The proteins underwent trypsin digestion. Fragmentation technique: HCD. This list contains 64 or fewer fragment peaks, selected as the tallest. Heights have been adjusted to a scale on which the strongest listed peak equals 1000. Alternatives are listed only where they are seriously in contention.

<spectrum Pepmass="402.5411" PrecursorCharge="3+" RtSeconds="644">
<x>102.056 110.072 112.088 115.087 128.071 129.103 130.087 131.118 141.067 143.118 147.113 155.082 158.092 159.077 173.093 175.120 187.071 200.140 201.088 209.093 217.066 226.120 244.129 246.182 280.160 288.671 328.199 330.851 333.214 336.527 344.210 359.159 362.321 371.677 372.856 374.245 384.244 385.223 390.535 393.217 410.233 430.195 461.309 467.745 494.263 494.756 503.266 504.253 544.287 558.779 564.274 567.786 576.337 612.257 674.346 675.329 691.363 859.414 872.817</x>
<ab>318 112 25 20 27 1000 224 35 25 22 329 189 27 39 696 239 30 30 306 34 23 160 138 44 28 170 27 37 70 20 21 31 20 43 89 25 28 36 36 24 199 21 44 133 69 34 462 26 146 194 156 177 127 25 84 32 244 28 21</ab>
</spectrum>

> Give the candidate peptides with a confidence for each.
AEADKN(deam)DKSVK
Est. probability: 99%

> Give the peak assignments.
y1	147.113
y2	246.182
y3	333.214
y4	461.309
y5	576.337
y5++	288.671
y6	691.363
y7++	410.233
y8++	467.745
y9++	503.266
y10++	567.786
b2	201.088
y1-H2O	129.103
y1-NH3	130.087
y5-NH3++	280.160
y9-H2O++	494.263
y9-NH3++	494.756
y10-H2O++	558.779
a2	173.093
a3	244.129
int AD-CO	159.077
int AD	187.071
int DKN(deam)	359.159
int ADKN(deam)	430.195
Imm-E	102.056

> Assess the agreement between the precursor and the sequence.
We calculate m/z 402.5385, so the error is +6.6 ppm.

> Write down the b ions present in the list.
b2.

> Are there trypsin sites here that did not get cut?
After K5 and K8; 2 in total.

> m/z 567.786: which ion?
m/z: 567.786 | Ion: y10++ | Description: the last 10 residues (EADKNDKSVK), charge 2+